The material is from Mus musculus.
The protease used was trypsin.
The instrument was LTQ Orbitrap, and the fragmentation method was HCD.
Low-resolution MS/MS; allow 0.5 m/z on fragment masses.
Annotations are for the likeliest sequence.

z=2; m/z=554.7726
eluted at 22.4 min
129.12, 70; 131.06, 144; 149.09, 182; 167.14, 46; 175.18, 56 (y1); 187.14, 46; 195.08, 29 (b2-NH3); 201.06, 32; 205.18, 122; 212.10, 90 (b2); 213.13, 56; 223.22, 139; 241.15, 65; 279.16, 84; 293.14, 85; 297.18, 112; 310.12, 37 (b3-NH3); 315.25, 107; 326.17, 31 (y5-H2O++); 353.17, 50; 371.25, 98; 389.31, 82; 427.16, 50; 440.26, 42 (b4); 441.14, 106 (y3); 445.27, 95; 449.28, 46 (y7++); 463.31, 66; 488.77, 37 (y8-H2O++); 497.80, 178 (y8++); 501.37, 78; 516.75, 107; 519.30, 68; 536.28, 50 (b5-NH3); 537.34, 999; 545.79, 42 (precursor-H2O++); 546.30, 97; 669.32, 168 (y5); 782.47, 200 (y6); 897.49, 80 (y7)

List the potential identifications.
NPDILDHER (confident)

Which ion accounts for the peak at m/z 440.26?
m/z 440.26 = b4; the first 4 residues (NPDI), charge 1+.